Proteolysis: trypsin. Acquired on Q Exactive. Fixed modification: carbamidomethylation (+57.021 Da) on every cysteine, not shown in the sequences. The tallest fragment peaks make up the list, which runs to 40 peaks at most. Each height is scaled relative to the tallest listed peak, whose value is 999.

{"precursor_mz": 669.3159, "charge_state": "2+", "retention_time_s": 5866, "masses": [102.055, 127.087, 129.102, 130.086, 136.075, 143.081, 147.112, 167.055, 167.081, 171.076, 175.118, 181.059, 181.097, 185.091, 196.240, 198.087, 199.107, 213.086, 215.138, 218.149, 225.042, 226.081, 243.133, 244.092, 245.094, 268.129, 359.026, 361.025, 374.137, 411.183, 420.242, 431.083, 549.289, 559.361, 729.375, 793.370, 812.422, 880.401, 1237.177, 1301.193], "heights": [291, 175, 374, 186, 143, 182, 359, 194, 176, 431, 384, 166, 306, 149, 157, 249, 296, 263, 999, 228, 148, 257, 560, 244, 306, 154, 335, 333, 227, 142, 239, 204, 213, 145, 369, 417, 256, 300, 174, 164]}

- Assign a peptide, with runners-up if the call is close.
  {"LENTSPM(ox)ETTAK": 0.99}

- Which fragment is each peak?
  215.138: a2, 243.133: b2, 793.370: y7, 129.102: y1-H2O, 729.375: y7-CH4SO, 147.112: y1, 880.401: y8, 102.055: E immonium, 420.242: y4, 218.149: y2, 374.137: PM(ox)E internal, 549.289: y5, 130.086: y1-NH3

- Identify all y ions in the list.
  y1, y2, y4, y5, y7 and y8.

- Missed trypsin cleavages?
  No site was missed.

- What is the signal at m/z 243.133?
  What appears at m/z 243.133 is b2, namely the first 2 residues (LE), charge 1+.

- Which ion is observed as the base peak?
  That peak, m/z 215.138, is a2: the first 2 residues (LE), charge 1+, minus CO.